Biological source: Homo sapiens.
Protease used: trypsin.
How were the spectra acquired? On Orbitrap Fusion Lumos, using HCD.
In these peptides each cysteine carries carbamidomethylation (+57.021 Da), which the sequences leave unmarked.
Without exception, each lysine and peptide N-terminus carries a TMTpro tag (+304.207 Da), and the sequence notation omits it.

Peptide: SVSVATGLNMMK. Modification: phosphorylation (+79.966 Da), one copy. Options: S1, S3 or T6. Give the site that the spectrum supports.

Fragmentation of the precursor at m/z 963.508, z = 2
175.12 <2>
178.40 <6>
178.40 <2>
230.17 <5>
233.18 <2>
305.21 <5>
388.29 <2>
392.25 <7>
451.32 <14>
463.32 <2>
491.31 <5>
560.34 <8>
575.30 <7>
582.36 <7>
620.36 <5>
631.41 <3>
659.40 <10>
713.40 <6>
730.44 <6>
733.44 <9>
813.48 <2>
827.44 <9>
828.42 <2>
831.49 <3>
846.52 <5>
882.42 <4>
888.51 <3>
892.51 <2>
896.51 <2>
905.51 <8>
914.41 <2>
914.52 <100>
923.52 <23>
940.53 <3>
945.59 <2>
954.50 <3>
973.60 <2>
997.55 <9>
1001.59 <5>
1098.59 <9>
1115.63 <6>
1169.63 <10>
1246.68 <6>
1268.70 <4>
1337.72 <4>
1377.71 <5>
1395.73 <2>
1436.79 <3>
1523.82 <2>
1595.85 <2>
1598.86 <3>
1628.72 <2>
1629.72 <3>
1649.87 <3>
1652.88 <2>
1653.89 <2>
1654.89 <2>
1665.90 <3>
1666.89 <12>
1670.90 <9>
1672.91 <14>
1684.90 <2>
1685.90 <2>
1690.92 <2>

It sits on S3: SVS(ph)VATGLNMMK. The ion evidence from b1 at 392.25 and b2 at 491.31 matches a modified S3 and not a modification on S1. The fragment evidence, y7 at 1098.59, y8 at 1169.63 and y9 at 1268.70, agrees with S3 but not with T6.

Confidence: firm, 99%
What each peak is: 305.21: tag ion, 392.25: b1, 451.32: y1, 463.32: a2, 491.31: b2, 560.34: b3-98, 582.36: y2, 659.40: b4-98, 713.40: y3, 730.44: b5-98, 827.44: y4, 828.42: b5, 831.49: b6-98, 888.51: b7-98, 914.52: precursor-98^2, 940.53: y5, 954.50: precursor-18^2, 997.55: y6, 1001.59: b8-98, 1098.59: y7, 1115.63: b9-98, 1169.63: y8, 1246.68: b10-98, 1268.70: y9, 1337.72: y10-98, 1377.71: b11-98, 1436.79: y11-98